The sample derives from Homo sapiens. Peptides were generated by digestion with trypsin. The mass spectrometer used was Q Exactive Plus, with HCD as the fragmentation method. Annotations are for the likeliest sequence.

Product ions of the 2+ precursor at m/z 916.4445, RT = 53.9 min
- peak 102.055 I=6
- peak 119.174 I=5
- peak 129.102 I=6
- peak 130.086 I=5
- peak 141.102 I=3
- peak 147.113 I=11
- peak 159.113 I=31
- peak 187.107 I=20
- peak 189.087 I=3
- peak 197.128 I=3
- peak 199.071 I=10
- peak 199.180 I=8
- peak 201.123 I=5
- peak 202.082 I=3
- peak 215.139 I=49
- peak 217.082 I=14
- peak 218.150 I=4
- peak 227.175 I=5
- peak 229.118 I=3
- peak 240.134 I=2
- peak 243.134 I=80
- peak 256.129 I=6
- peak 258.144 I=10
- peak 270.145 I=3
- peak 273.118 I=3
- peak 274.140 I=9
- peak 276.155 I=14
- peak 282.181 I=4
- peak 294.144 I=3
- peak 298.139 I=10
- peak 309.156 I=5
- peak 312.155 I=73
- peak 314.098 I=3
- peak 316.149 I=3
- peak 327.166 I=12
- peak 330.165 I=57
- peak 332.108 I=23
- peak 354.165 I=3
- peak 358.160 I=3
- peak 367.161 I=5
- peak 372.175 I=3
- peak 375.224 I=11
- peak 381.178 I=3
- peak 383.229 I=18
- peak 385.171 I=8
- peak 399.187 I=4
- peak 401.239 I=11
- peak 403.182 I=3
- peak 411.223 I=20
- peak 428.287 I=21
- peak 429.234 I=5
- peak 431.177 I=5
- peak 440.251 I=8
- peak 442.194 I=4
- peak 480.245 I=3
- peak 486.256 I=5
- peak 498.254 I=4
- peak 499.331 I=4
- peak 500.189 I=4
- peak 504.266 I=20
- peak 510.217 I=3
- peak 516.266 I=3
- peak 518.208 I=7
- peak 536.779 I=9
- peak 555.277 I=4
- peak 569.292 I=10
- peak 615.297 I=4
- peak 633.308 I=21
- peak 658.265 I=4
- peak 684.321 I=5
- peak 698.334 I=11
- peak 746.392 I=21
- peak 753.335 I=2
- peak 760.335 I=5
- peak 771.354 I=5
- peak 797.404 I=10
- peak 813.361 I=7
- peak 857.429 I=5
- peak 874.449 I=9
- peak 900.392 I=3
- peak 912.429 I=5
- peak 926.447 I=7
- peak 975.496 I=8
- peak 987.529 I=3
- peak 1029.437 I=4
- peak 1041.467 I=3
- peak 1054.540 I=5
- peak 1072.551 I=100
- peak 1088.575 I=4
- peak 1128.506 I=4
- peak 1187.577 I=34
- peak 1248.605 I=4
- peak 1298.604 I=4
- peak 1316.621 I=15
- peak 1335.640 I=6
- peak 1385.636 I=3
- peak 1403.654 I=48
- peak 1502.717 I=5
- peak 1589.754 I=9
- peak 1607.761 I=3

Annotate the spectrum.
m/z 147.11: y1 +K
m/z 276.16: y2 +E
m/z 375.22: y3 +V
m/z 504.27: y4 +E
m/z 633.31: y5 +E
m/z 746.39: y6 +L
m/z 874.45: y7 +Q
m/z 975.50: y8 +T
m/z 1072.55: y9 +P
m/z 536.78: y9++
m/z 1187.58: y10 +D
m/z 1316.62: y11 +E
m/z 1403.65: y12 +S
m/z 1502.72: y13 +V
m/z 1589.75: y14 +S
m/z 243.13: b2 +LE
m/z 330.17: b3 +S
m/z 429.23: b4 +V
m/z 516.27: b5 +S
m/z 760.34: b7 +ED
m/z 129.10: y1-H2O
m/z 130.09: y1-NH3
m/z 258.14: y2-H2O
m/z 486.26: y4-H2O
m/z 615.30: y5-H2O
m/z 857.43: y7-NH3
m/z 1054.54: y9-H2O
m/z 1298.60: y11-H2O
m/z 1385.64: y12-H2O
m/z 312.16: b3-H2O
m/z 411.22: b4-H2O
m/z 498.25: b5-H2O
m/z 215.14: a2
m/z 401.24: a4
m/z 159.11: internal SV-CO
m/z 187.11: internal SV
m/z 189.09: internal ES-CO
m/z 199.07: internal ES-H2O
m/z 201.12: internal EV-CO
m/z 217.08: internal ES
m/z 229.12: internal EV
m/z 256.13: internal SVS-H2O
m/z 274.14: internal SVS
m/z 298.14: internal ESV-H2O
m/z 309.16: internal PTQ-H2O
m/z 314.10: internal SED-H2O
m/z 316.15: internal ESV
m/z 327.17: internal PTQ
m/z 332.11: internal SED
m/z 354.17: internal LEE-H2O
m/z 358.16: internal EEV
m/z 372.18: internal LEE
m/z 403.18: internal ESVS
m/z 431.18: internal VSED
m/z 440.25: internal PTQL
m/z 442.19: internal DPTQ
m/z 569.29: internal PTQLE
m/z 698.33: internal PTQLEE
m/z 102.06: E immonium

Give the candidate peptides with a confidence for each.
LESVSEDPTQLEEVEK
Estimated confidence: 0.99
Lower-ranked matches: none close

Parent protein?
N-terminal kinase-like protein (SCYL1, Q96KG9), residues 537 to 552.